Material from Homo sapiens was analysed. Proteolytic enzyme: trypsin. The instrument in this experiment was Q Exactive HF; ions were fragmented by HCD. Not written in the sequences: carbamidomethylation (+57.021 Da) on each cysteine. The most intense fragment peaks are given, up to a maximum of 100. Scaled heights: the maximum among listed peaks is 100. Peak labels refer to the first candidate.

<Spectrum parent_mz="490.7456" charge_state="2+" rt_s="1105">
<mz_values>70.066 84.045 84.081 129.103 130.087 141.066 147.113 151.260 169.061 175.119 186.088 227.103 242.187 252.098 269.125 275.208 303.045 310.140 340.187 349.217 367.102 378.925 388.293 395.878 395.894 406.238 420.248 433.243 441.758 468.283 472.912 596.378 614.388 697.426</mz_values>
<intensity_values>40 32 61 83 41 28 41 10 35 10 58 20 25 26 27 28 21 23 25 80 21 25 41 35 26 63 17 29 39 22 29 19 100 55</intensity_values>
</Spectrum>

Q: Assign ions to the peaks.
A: 147.113: y1 +K, 275.208: y2 +K, 388.293: y3 +L, 614.388: y5 +PE, 186.088: b2 +AN, 367.102: b3 +T(ph), 129.103: y1-H2O, 130.087: y1-NH3, 596.378: y5-H2O, 697.426: y6-H3PO4, 349.217: y6-H3PO4++, 406.238: y7-H3PO4++, 169.061: b2-NH3, 269.125: b3-H3PO4, 441.758: precursor-H3PO4++, 227.103: internal-PE, 242.187: internal-LK, 340.187: internal-PEL, 468.283: internal-PELK, 70.066: immonium P, 84.045: immonium E-H2O, 84.081: immonium K-NH3

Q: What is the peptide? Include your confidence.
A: ANT(ph)PELKK
How sure: confident, 99%

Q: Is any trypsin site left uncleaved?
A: n = 1; after K7.

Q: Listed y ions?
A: y1, y2, y3 and y5.

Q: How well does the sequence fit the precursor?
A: The calculated m/z comes out at 490.7443, for an error of +2.7 ppm.